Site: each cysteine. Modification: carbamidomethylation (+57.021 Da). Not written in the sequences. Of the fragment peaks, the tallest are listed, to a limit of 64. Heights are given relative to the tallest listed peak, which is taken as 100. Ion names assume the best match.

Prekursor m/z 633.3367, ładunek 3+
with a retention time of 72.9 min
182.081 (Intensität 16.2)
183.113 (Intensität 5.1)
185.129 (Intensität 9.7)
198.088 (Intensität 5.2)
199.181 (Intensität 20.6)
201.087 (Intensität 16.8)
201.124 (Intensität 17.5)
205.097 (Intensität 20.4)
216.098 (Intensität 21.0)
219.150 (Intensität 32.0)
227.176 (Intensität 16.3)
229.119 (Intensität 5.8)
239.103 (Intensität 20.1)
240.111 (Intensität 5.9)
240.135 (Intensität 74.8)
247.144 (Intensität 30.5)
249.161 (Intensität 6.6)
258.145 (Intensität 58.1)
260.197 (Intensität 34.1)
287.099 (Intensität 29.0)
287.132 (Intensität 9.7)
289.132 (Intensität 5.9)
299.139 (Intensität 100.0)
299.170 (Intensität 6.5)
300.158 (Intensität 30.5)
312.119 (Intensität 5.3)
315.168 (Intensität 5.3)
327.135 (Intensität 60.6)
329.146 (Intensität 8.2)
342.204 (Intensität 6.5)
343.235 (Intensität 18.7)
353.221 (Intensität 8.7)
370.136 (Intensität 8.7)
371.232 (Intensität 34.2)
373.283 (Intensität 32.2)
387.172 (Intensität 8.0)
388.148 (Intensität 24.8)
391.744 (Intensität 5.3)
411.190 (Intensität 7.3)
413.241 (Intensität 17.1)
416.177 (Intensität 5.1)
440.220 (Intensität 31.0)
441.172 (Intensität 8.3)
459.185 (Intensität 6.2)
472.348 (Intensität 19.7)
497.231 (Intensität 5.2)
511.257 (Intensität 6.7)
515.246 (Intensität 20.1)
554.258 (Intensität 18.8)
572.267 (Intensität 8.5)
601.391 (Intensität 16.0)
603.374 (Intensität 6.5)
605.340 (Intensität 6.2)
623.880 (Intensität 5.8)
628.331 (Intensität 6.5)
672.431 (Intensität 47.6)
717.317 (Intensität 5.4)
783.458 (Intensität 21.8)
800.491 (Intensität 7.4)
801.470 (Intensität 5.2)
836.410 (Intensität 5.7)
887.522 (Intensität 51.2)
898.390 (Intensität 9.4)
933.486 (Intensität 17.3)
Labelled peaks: 299.139 a2 | 327.135 b2 | 887.522 y8 | 672.431 y6 | 260.197 y2 | 373.283 y3 | 440.220 b3 | 300.158 int. AEV | 287.099 int. GGGD | 783.458 y7-NH3 | 216.098 int. TGG | 472.348 y4 | 413.241 int. AEVL | 601.391 y5 | 898.390 b9 | 329.146 int. QAE | 800.491 y7 | 511.257 b4 | 342.204 int. EVL | 391.744 y7-H2O 2+ | 198.088 int. TGG-H2O | 416.177 int. SQAE
First choice: YYLATGGGDISQAEVLLK
Probability correct: 0.99
Other candidates: none found
Mods: none; Formula: C86H136N20O28; Precursor error: +2.6 ppm; Matched intensity: 48%; Backbone bonds with an ion: 11 of 17; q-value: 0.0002; Precursor neutral mass: 1896.988 Da; Stretches of unproven order: T5-D9, L17-K18

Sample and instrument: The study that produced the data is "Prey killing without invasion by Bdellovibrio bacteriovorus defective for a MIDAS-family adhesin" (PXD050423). Protease for the digest: trypsin. Mass spectrometer: Q Exactive. Fragmentation method: HCD.